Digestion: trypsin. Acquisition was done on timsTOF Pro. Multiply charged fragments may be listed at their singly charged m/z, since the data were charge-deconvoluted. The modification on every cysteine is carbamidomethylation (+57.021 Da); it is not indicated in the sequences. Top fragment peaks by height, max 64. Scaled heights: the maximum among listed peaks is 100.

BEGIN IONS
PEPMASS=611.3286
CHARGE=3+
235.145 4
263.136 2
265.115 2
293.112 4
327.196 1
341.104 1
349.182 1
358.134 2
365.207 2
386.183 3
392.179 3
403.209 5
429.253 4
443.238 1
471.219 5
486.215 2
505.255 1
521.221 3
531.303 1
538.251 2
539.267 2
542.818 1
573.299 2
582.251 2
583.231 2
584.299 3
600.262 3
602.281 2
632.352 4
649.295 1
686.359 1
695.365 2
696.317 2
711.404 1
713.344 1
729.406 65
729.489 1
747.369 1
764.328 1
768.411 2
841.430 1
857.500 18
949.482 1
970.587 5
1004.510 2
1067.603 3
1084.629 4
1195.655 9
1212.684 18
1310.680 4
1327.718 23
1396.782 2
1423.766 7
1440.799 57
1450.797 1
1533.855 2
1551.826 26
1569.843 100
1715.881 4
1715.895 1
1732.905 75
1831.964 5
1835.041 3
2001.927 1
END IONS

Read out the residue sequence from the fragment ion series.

The precursor is at m/z 611.3286, its charge is 3+, and its neutral mass is 1830.964 Da.

y series, read from the C-terminus, starting from water plus a proton (19.018):
y(n) 403.209: +384.191 = residues left unassigned
y(n) 531.303: +128.094 = K
y(n) 632.352: +101.049 = T
y(n) 729.406: +97.054 = P
y(n) 857.500: +128.094 = K
y(n) 970.587: +113.087 = L/I
y(n) 1084.629: +114.042 = N
y(n) 1212.684: +128.055 = Q
y(n) 1327.718: +115.034 = D
y(n) 1440.799: +113.081 = L/I
y(n) 1569.843: +129.044 = E
y(n) 1732.905: +163.062 = Y
MH+ minus the last y ion: 99.07 = V

The b-ion series, read from the N-terminus, with a start of 1.007 (one proton):
b2 263.136: +262.129 = maybe V + Y; order not shown
b3 392.179: +129.043 = E

Combined: VYELDQNLKPTK<384.191>. These steps give only the mass of each gap. Mass does not tell L from I, so L stands for either.

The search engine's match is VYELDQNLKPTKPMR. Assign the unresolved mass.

384.191 = PMR (calculated 384.194)
Whole peptide: calculated 1830.966 Da, measured 1830.964.

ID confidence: very high
Labelled peaks: 235.15 = a2; 263.14 = b2; 293.11 = internal YE; 358.13 = internal DQN; 365.21 = y6^2+; 386.18 = y3-17; 392.18 = b3; 403.21 = y3; 429.25 = y7^2+; 471.22 = internal LDQN; 486.22 = internal ELDQ; 521.22 = internal YELD; 531.30 = y4; 542.82 = y9^2+; 602.28 = b5-18; 632.35 = y5; 711.40 = y6-18; 729.41 = y6; 857.50 = y7; 970.59 = y8; 1067.60 = y9-17; 1084.63 = y9; 1195.66 = y10-17; 1212.68 = y10; 1310.68 = y11-17; 1327.72 = y11; 1423.77 = y12-17; 1440.80 = y12; 1551.83 = y13-18; 1569.84 = y13; 1715.88 = y14-17; 1732.91 = y14; 1831.96 = p